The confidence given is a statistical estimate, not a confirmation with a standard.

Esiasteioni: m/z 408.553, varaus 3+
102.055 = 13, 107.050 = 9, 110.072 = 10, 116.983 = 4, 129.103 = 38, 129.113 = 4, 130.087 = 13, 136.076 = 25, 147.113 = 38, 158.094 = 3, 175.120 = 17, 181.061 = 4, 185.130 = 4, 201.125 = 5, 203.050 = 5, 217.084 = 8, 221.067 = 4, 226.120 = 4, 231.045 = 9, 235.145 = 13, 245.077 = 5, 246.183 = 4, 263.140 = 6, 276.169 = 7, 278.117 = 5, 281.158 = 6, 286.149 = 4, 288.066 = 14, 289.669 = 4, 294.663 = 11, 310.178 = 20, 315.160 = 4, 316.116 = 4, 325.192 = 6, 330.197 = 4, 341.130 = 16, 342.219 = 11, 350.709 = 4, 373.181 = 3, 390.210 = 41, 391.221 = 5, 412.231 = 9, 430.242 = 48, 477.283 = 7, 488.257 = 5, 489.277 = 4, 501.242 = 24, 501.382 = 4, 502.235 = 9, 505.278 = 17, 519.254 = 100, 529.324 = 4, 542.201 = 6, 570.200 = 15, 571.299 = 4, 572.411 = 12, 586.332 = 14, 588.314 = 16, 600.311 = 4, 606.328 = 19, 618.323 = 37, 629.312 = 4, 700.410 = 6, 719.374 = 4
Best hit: KVNYTVENTR - confident
Modifications: none
Formula: C52H86N16O18
Theoretical neutral mass: 1222.6306 Da
Matched intensity: 50%
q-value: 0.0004
Order taken from the database: K1-N3
Labelled peaks:
y4	519.254
y3	390.210
y5	618.323
Imm-Y	136.076
y4-18	501.242
b5	606.328
y1	175.120
b4	505.278
b5-18	588.314
Imm-E	102.055
b3	342.219
b5-18(2+)	294.663
y4-17	502.235
a4	477.283
y2	276.169
b3-17	325.192
int(NY)	278.117
int(TV)	201.125
b4-17	488.257
Imm-R	129.113
y6	719.374
y5-18	600.311
y1-17	158.094
y3-17	373.181

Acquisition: Sample species: Desulfofundulus sp. TPOSR. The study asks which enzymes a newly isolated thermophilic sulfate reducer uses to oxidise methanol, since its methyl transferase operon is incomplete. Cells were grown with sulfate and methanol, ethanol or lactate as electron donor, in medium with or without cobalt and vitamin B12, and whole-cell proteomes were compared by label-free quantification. The sample: strain: TPOSR (DSM 110707); genome: GCF_011393055.1; material: cells; treatment: lactate (20 mM) as electron donor; time: mid-exponential phase. Proteins were proteolysed with trypsin. Instrument used: Orbitrap Exploris 480. Fragmentation used: HCD.